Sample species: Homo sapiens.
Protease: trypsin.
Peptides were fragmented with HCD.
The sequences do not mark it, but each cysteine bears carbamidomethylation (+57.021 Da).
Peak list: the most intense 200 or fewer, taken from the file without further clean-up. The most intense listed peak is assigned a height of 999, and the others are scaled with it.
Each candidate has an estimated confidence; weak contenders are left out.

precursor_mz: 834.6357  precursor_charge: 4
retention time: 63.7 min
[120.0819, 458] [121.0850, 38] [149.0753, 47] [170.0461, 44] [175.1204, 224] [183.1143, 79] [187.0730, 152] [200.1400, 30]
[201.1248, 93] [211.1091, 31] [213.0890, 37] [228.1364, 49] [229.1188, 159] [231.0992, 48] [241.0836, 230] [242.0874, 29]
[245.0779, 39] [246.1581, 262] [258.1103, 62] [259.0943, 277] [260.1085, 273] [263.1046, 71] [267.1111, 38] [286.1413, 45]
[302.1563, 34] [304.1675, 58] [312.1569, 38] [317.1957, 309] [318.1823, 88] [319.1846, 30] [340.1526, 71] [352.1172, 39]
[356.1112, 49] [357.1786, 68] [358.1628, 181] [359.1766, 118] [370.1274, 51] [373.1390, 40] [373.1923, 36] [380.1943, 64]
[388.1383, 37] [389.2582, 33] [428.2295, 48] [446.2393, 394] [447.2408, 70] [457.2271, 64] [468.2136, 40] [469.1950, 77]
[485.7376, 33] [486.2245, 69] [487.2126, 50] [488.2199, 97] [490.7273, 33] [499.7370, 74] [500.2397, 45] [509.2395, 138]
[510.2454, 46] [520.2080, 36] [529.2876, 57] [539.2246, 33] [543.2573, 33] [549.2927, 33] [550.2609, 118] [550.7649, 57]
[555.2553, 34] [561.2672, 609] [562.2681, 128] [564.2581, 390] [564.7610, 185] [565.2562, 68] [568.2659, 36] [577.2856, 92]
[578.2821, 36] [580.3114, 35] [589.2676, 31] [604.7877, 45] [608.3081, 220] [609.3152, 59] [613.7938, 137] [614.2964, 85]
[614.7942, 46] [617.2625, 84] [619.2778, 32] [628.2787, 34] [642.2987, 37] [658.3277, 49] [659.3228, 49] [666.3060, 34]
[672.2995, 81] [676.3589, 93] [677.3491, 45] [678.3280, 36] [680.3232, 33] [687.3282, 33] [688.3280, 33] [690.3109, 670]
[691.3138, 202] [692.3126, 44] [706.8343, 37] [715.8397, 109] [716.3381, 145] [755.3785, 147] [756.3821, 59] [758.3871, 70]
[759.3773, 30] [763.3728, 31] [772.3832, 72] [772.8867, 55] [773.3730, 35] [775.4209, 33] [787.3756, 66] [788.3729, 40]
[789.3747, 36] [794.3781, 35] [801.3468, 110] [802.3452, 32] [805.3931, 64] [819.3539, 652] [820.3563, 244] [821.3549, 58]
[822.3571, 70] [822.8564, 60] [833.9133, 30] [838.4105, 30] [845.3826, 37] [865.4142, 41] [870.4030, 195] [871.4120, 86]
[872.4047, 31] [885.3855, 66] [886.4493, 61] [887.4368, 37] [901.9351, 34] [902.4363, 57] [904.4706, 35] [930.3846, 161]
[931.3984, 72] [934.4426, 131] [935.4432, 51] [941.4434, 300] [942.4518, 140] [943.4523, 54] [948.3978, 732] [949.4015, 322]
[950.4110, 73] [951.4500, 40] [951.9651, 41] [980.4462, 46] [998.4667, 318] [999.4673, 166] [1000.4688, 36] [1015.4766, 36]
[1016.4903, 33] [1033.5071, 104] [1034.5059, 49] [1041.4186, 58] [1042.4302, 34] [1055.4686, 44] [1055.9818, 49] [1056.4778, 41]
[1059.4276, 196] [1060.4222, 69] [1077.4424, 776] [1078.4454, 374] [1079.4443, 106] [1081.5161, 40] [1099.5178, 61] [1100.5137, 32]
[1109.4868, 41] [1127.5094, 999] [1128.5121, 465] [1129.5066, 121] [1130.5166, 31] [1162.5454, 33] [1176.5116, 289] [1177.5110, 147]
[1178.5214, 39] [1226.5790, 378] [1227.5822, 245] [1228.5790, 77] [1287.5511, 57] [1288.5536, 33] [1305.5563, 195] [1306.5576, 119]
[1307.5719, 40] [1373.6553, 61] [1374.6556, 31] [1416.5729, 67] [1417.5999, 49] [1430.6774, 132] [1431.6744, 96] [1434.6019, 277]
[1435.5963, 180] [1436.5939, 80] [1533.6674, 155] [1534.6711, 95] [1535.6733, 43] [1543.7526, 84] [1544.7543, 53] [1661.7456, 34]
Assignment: LEHEVFDAGEVFGIMQVEEVEEEEDEAAR 99%
Formula: C143H215N35O55S; Calculated mass: 3334.4823 Da; Error: +9.4 ppm; Intensity explained: 84%; Organism: Homo sapiens
Fragment matches:
* 1127.51 = b10
* 1077.44 = y9
* 948.40 = y8
* 690.31 = y6
* 819.35 = y7
* 561.27 = y5
* 1128.51 = b10 M+1
* 120.08 = Imm-F
* 446.24 = y4
* 564.26 = b10(2+)
* 1226.58 = b11
* 1078.45 = y9 M+1
* 949.40 = y8 M+1
* 998.47 = b9
* 317.20 = y3
* 941.44 = b8
* 1176.51 = y10
* 259.09 = internal EE
* 1434.60 = y12
* 260.11 = internal MQ
* 246.16 = y2
* 1227.58 = b11 M+1
* 820.36 = y7 M+1
* 241.08 = internal EE-H2O
* 175.12 = y1
* 608.31 = b5
* 691.31 = y6 M+1
* 1059.43 = y9-H2O
* 1305.56 = y11
* 870.40 = b7
* 564.76 = b10(2+) M+1
* 358.16 = internal VEE
* 1435.60 = y12 M+1
* 999.47 = b9 M+1
* 930.38 = y8-H2O
* 229.12 = internal EV
* 1533.67 = y13
* 187.07 = internal DA
* 755.38 = b6
* 1177.51 = y10 M+1
* 716.34 = b13(2+) M+1
* 942.45 = b8 M+1
* 509.24 = b4
* 613.79 = b11(2+)
* 1430.68 = b13
* 562.27 = y5 M+1
* 1129.51 = b10 M+2
* 1306.56 = y11 M+1
* 359.18 = internal MQV
* 801.35 = y7-H2O
* 715.84 = b13(2+)
* 1079.44 = y9 M+2
* 488.22 = internal MQVE
* 1431.67 = b13 M+1
* 1534.67 = y13 M+1
* 201.12 = internal EV-CO
* 318.18 = internal FGI
* 871.41 = b7 M+1
* 614.30 = b11(2+) M+1
* 1543.75 = b14
* 672.30 = y6-H2O
* 1436.59 = y12 M+2
* 1228.58 = b11 M+2
* 499.74 = b9(2+)
* 950.41 = y8 M+2
* 772.38 = b14(2+)
* 263.10 = internal FD
* 340.15 = internal VEE-H2O
* 447.24 = y4 M+1
* 822.36 = y14-H2O(2+)
* 1060.42 = y9-H2O M+1
* 486.22 = internal QVEE
* 357.18 = internal QVE
* 380.19 = b3
* 258.11 = internal AGE
* 1099.52 = a10
* 1373.66 = b12
* 822.86 = y14-H2O(2+) M+1
* 609.32 = b5 M+1
* 756.38 = b6 M+1
* 821.35 = y7 M+2
* 304.17 = internal VFG
* 1287.55 = y11-H2O
* 902.44 = b16(2+) M+1
* 772.89 = b14(2+) M+1
* 943.45 = b8 M+2
* 1544.75 = b14 M+1
* 370.13 = internal EEE-H2O
* 228.14 = internal QV
* 231.10 = internal EE-CO
* 428.23 = y4-H2O
* 510.25 = b4 M+1
* 614.79 = b11(2+) M+2
* 980.45 = b9-H2O
* 604.79 = b11-H2O(2+)
* 286.14 = internal GEV
* 500.24 = b9(2+) M+1
* 1055.47 = y18(2+)
* 692.31 = y6 M+2
* 1535.67 = y13 M+2
* 373.14 = internal DAGE
* 1307.57 = y11 M+2
* 245.08 = internal ED
* 1178.52 = y10 M+2
* 121.09 = Imm-F M+1
* 267.11 = internal EH
* 388.14 = internal EEE
* 706.83 = b13-H2O(2+)
* 1000.47 = b9 M+2
* 373.19 = internal IMQ
* 678.33 = b12-H2O(2+)
* 580.31 = a5
* 901.94 = b16(2+)
* 555.26 = b10-H2O(2+)
* 302.16 = internal GIM
* 687.33 = b12(2+)
* 490.73 = b9-H2O(2+)
* 543.26 = y5-H2O
* 539.22 = y9(2+)
* 1288.55 = y11-H2O M+1
* 1100.51 = a10 M+1
* 802.35 = y7-H2O M+1
* 211.11 = internal EV-H2O
* 1374.66 = b12 M+1
* 1130.52 = b10 M+3
* 763.37 = b14-H2O(2+)
* 319.18 = internal FGI M+1
* 200.14 = internal QV-CO
* 242.09 = internal EE-H2O M+1